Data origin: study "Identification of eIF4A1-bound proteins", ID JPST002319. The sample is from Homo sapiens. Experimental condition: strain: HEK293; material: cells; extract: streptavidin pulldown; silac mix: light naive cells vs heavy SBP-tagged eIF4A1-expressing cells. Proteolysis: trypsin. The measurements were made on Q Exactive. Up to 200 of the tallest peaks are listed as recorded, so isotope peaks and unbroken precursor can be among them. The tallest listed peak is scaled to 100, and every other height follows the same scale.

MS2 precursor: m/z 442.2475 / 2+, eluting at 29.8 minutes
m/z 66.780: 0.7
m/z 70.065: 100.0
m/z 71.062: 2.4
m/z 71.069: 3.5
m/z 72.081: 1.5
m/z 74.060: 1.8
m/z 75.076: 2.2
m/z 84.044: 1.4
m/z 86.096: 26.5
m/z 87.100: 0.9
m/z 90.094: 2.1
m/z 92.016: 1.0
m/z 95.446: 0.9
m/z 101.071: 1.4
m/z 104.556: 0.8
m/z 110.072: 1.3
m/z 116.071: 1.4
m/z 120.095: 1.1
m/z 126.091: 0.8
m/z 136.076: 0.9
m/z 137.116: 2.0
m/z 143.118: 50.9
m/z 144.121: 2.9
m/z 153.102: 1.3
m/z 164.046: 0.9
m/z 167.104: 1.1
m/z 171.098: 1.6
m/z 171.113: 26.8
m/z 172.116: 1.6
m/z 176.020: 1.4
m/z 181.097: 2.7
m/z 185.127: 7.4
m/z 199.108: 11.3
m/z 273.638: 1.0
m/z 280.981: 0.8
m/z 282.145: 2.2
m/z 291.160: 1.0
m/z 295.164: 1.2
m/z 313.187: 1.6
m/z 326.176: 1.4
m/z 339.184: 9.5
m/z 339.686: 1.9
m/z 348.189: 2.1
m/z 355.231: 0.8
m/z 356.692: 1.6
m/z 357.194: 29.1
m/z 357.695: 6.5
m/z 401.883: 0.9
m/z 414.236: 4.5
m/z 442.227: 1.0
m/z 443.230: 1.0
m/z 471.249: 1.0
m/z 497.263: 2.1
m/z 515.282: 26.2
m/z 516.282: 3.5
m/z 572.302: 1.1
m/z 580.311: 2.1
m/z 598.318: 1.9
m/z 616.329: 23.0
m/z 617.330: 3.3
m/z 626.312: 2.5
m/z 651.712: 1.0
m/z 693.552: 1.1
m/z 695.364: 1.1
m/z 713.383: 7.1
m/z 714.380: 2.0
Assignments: 185.13 y1, 313.19 y2, 414.24 y3, 515.28 y4, 616.33 y5, 713.38 y6, 357.19 y6^2+, 171.11 b2, 598.32 y5-H2O, 348.19 y6-H2O^2+, 153.10 b2-H2O, 143.12 a2, 181.10 int. PT-H2O, 199.11 int. PT, 70.07 immonium P, 74.06 immonium T, 84.04 immonium Q-NH3, 86.10 immonium L/I, 101.07 immonium Q, 71.07 immonium P 13C, 87.10 immonium L/I 13C, 144.12 a2 13C, 172.12 b2 13C, 357.70 y6^2+ 13C, 516.28 y4 13C, 617.33 y5 13C, 714.38 y6 13C
Call: GLPTTTQR[Label:13C(6)15N(4)] (very high)
Mods: a heavy SILAC label on R8; Monoisotopic mass: 882.4798 Da; Error: +0.7 ppm; Cleavages seen: 6 of 7; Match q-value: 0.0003